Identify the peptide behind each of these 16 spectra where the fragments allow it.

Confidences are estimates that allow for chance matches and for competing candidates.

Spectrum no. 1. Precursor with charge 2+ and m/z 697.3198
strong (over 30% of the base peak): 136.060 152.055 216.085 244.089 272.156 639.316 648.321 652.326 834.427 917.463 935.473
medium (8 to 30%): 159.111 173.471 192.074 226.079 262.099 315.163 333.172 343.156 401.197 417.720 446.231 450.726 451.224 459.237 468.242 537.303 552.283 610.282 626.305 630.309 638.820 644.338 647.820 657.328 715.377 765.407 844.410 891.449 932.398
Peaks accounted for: 272.156: y2; 401.197: y3; 537.303: y4; 652.326: y5; 765.407: y6; 932.398: y7; 610.282: y10++; 262.099: b3; 834.427: y7-H3PO4; 417.720: y7-H3PO4++; 935.473: y8-H3PO4; 468.242: y8-H3PO4++; 244.089: b3-H2O; 343.156: b4-H2O; 648.321: precursor-H3PO4++
Proposed peptide: SSSVTS[Phospho]IDK[Label:13C(6)15N(2)]ESR[Label:13C(6)15N(4)], 0.99
Modified residues: phosphorylation on S6, a heavy SILAC label on K9 and a heavy SILAC label on R12 | Theoretical neutral mass: 1392.6253 Da | Share of listed intensity explained: 39% | Protein: Syntaxin-binding protein 5 (STXBP5, Q5T5C0) | Position in protein: 780-791 | Neutral mass: 1392.625 Da

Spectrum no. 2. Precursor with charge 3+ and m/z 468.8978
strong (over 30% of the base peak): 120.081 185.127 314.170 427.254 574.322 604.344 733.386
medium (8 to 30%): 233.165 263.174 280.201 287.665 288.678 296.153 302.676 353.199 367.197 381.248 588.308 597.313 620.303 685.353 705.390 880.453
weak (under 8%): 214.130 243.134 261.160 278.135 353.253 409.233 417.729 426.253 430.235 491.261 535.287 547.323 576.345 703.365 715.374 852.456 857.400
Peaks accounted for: 185.127: y1; 314.170: y2; 427.254: y3; 214.130: y3++; 574.322: y4; 287.665: y4++; 703.365: y5; 280.201: b2; 381.248: b3; 685.353: y5-H2O; 597.313: y10-H3PO4++; 263.174: b2-NH3; 547.323: b5-H3PO4; 604.344: b6-H3PO4; 302.676: b6-H3PO4++; 733.386: b7-H3PO4; 367.197: b7-H3PO4++; 880.453: b8-H3PO4; 353.253: a3; 233.165: int. FL-CO; 243.134: int. LE; 261.160: int. FL; 120.081: immonium F
Proposed peptide: IR[Label:13C(6)15N(4)]TPS[Phospho]GEFLER[Label:13C(6)15N(4)], 0.95
Modified residues: a heavy SILAC label on R2, phosphorylation on S5 and a heavy SILAC label on R11 | Theoretical neutral mass: 1403.6713 Da | Share of listed intensity explained: 81% | Protein: FAS-associated factor 1 (FAF1, Q9UNN5) | Position in protein: 578-588 | Neutral mass: 1403.672 Da

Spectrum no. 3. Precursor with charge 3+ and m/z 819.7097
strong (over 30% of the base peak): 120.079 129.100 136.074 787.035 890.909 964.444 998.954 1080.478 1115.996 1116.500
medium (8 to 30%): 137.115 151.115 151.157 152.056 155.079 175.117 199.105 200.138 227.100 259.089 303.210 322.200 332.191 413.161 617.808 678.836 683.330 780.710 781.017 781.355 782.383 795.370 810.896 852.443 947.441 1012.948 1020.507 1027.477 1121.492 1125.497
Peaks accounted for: 175.117: y1; 322.200: y5++; 617.808: y10++; 782.383: y13++; 810.896: y14++; 890.909: y15++; 964.444: y16++; 200.138: b2; 852.443: y7-NH3; 998.954: y17-H3PO4++; 1080.478: y18-H3PO4++; 1115.996: y19-H3PO4++; 1125.497: b10-H3PO4; 787.035: precursor-H3PO4+++; 199.105: int. PE-CO; 227.100: int. PE; 120.079: immonium F; 136.074: immonium Y; 1116.500: y19-H3PO4++ M+1
Proposed peptide: KAYS[Phospho]FC[Carbamidomethyl]GTVEYMAPEVVNRR, 0.99
Modified residues: phosphorylation on S4 and carbamidomethylation on C6 | Theoretical neutral mass: 2456.1018 Da | Share of listed intensity explained: 64% | Neutral mass: 2456.107 Da

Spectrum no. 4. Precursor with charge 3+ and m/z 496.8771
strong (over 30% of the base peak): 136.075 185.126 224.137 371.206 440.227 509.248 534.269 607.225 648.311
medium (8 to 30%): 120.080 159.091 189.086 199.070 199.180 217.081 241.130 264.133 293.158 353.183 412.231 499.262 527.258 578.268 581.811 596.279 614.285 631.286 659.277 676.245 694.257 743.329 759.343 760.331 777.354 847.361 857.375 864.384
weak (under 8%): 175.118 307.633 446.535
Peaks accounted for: 185.126: y1; 371.206: y2; 534.269: y3; 648.311: y4; 777.354: y5; 864.384: y6; 224.137: b2; 631.286: y4-NH3; 759.343: y5-H2O; 760.331: y5-NH3; 847.361: y6-NH3; 293.158: b3-H3PO4; 440.227: b4-H3PO4; 527.258: b5-H3PO4; 607.225: b5-H2O; 264.133: b5-H3PO4++; 614.285: b6-H3PO4; 694.257: b6-H2O; 743.329: b7-H3PO4; 857.375: b8-H3PO4; 189.086: int. SE-CO; 199.070: int. SE-H2O; 217.081: int. SE; 120.080: immonium F; 136.075: immonium Y; 159.091: immonium W
Proposed peptide: R[Label:13C(6)15N(4)]GS[Phospho]FSSENYWR[Label:13C(6)15N(4)], 0.99
Modified residues: a heavy SILAC label on R1, phosphorylation on S3 and a heavy SILAC label on R11 | Theoretical neutral mass: 1487.6098 Da | Share of listed intensity explained: 78% | Protein: RNA demethylase ALKBH5 (ALKBH5, Q6P6C2) | Position in protein: 359-369 | Neutral mass: 1487.609 Da

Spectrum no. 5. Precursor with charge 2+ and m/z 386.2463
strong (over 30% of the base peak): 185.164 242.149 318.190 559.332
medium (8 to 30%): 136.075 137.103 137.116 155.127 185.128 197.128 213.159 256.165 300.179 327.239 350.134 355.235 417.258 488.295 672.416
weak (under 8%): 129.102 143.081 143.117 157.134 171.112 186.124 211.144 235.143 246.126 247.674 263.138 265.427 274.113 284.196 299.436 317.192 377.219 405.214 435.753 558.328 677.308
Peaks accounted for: 155.127: y1; 318.190: y2; 417.258: y3; 488.295: y4; 559.332: y5; 672.416: y6; 213.159: b2; 284.196: b3; 355.235: b4; 137.116: y1-H2O; 300.179: y2-H2O; 185.164: a2; 327.239: a4; 143.081: int. AA; 143.117: int. AV-CO; 157.134: int. LA-CO; 171.112: int. AV; 185.128: int. LA; 235.143: int. VY-CO; 242.149: int. AAV; 256.165: int. LAA; 263.138: int. VY; 405.214: int. AAVY; 136.075: immonium Y
Proposed peptide: VLAAVYK[Label:13C(6)15N(2)], 0.99
Modified residues: a heavy SILAC label on K7 | Theoretical neutral mass: 770.4782 Da | Share of listed intensity explained: 86% | Neutral mass: 770.478 Da

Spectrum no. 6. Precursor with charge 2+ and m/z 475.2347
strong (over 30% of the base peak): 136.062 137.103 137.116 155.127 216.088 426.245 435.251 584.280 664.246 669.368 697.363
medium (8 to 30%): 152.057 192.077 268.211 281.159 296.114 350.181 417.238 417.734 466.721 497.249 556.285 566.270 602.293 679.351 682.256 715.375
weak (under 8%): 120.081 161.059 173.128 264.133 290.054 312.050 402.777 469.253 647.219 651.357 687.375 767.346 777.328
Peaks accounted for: 155.127: y1; 268.211: y2; 281.159: b2; 682.256: b5; 137.116: y1-H2O; 264.133: b2-NH3; 350.181: b3-H3PO4; 497.249: b4-H3PO4; 584.280: b5-H3PO4; 664.246: b5-H2O; 697.363: b6-H3PO4; 777.328: b6-H2O; 426.245: precursor-H3PO4++; 466.721: precursor-NH3++; 120.081: immonium F
Proposed peptide: NR[Label:13C(6)15N(4)]S[Phospho]FSLK[Label:13C(6)15N(2)], 0.95
Modified residues: a heavy SILAC label on R2, phosphorylation on S3 and a heavy SILAC label on K7 | Theoretical neutral mass: 948.4549 Da | Share of listed intensity explained: 50% | Neutral mass: 948.455 Da

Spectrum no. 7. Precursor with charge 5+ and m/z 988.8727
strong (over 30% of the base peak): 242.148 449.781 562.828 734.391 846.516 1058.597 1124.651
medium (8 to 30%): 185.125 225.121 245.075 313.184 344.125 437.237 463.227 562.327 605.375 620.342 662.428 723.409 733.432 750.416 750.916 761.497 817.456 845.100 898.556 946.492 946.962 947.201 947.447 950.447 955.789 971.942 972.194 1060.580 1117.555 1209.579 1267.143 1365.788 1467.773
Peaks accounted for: no assignments
Proposed peptide: no confident match
Neutral mass: 4939.327 Da

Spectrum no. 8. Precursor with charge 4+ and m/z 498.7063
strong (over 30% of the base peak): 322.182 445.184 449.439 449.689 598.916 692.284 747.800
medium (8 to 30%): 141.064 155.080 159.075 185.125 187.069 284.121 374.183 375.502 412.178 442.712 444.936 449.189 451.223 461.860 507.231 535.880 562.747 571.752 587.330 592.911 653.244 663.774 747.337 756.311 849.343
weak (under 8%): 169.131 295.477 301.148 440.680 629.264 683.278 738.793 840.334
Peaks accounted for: 185.125: y1; 322.182: y2; 451.223: y3; 587.330: y4; 374.183: y5++; 442.712: y6++; 295.477: y6+++; 507.231: y7++; 571.752: y8++; 629.264: y9++; 562.747: y8-H2O++; 663.774: y10-H3PO4++; 692.284: y11-H3PO4++; 756.311: y12-H3PO4++; 849.343: y14-H3PO4++; 169.131: a2; 284.121: int. PGE; 412.178: int. PGEQ
Proposed peptide: VPGEQGS[Phospho]DEEHC[Carbamidomethyl]K[Label:13C(6)15N(2)]EHR[Label:13C(6)15N(4)], 0.99
Modified residues: phosphorylation on S7, carbamidomethylation on C12, a heavy SILAC label on K13 and a heavy SILAC label on R16 | Theoretical neutral mass: 1990.7959 Da | Share of listed intensity explained: 38% | Protein: Protein timeless homolog (TIMELESS, Q9UNS1) | Position in protein: 1115-1130 | Neutral mass: 1990.796 Da

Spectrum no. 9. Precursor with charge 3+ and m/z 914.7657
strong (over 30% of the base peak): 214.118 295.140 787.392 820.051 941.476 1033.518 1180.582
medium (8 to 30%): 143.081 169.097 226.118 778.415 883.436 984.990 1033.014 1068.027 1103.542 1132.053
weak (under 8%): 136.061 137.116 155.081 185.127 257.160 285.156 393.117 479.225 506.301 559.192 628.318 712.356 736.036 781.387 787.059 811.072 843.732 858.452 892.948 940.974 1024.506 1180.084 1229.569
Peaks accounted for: no assignments
Proposed peptide: no confident match
Neutral mass: 2741.275 Da

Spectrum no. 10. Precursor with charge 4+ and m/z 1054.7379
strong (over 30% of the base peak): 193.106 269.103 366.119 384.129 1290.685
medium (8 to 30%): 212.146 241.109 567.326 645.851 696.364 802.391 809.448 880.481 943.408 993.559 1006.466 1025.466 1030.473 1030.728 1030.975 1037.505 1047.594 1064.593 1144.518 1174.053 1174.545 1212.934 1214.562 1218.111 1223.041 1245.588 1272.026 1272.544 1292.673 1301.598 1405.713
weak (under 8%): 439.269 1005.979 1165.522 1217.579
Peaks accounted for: no assignments
Proposed peptide: not identified
Neutral mass: 4214.922 Da

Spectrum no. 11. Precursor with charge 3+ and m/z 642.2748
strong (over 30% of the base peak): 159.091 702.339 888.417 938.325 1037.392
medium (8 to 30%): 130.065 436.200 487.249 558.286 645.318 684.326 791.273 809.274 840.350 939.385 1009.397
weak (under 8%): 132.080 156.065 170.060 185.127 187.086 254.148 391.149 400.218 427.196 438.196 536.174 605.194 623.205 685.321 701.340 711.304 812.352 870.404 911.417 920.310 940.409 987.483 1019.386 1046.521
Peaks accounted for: 185.127: y1; 400.218: y3; 487.249: y4; 558.286: y5; 645.318: y6; 702.339: y7; 888.417: y8; 987.483: y9; 254.148: b2; 536.174: b4; 623.205: b5; 938.325: b7; 1037.392: b8; 684.326: y7-H2O; 870.404: y8-H2O; 436.200: y8-NH3++; 438.196: b4-H3PO4; 605.194: b5-H2O; 711.304: b6-H3PO4; 791.273: b6-H2O; 840.350: b7-H3PO4; 920.310: b7-H2O; 1019.386: b8-H2O; 1009.397: a8; 159.091: immonium W; 685.321: y7-H2O M+1
Proposed peptide: R[Label:13C(6)15N(4)]SS[Phospho]DSWEVWGSASTNR[Label:13C(6)15N(4)], 0.75; R[Label:13C(6)15N(4)]S[Phospho]SDSWEVWGSASTNR[Label:13C(6)15N(4)], 0.20
Protein: ADP-ribosylation factor GTPase-activating protein 1 (ARFGAP1, Q8N6T3) | Position in protein: 359-374 | Neutral mass: 1923.803 Da

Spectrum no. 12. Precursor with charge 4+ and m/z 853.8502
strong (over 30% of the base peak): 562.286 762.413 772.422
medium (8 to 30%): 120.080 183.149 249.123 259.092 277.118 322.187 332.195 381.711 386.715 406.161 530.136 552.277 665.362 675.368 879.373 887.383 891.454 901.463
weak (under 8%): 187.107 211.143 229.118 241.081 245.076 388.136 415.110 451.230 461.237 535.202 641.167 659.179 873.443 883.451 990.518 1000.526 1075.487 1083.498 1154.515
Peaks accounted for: no assignments
Proposed peptide: not identified
Neutral mass: 3411.372 Da

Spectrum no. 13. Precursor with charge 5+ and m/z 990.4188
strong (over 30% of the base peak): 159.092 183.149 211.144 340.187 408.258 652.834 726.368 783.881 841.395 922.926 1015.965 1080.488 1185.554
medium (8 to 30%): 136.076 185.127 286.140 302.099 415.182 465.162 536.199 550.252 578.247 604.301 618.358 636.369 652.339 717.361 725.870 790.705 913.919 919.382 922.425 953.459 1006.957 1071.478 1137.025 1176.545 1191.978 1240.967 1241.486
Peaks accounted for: no assignments
Proposed peptide: not identified
Neutral mass: 4947.058 Da

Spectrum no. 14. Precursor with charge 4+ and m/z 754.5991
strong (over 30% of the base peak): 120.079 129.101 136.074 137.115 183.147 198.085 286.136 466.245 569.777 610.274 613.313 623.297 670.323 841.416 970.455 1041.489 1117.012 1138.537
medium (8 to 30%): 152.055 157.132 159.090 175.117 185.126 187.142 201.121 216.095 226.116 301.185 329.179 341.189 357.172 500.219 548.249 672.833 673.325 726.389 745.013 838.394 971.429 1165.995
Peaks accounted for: no assignments
Proposed peptide: unidentified
Neutral mass: 3014.367 Da

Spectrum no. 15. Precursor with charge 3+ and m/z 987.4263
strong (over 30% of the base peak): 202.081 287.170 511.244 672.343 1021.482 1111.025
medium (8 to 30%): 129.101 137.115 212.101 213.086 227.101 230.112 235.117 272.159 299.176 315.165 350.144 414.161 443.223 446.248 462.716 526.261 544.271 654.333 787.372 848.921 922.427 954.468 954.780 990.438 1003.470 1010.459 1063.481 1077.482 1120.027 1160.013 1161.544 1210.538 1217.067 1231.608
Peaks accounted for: no assignments
Proposed peptide: unassigned
Neutral mass: 2959.257 Da

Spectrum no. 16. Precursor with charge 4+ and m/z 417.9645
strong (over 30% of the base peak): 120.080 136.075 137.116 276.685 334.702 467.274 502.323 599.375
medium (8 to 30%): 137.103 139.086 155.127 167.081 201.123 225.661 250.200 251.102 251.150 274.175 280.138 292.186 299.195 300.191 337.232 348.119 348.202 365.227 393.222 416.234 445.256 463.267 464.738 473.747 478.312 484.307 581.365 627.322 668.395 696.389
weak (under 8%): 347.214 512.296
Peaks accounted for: 155.127: y1; 292.186: y2; 502.323: y4; 599.375: y5; 300.191: y5++; 250.200: b2; 365.227: b3; 478.312: b4; 137.116: y1-H2O; 274.175: y2-H2O; 484.307: y4-H2O; 668.395: y6-H3PO4; 334.702: y6-H3PO4++; 416.234: y7-H3PO4++; 473.747: y8-H3PO4++; 347.214: b3-H2O; 348.202: b3-NH3; 337.232: a3; 251.150: int. LH; 445.256: int. PPLH; 512.296: int. K[Label:13C(6)15N(2)]DLF; 120.080: immonium F; 136.075: immonium Y
Proposed peptide: LK[Label:13C(6)15N(2)]DLFDYS[Phospho]PPLHK[Label:13C(6)15N(2)], 0.99
Modified residues: a heavy SILAC label on K2, phosphorylation on S8 and a heavy SILAC label on K13 | Theoretical neutral mass: 1667.8295 Da | Share of listed intensity explained: 64% | Protein: Bcl-2-associated transcription factor 1 (BCLAF1, Q9NYF8) | Position in protein: 505-517 | Neutral mass: 1667.829 Da

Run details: The origin of the sample is Homo sapiens. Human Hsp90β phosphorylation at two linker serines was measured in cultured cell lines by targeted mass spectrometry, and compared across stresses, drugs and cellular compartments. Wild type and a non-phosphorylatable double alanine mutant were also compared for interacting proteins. Source instrument: Orbitrap Fusion.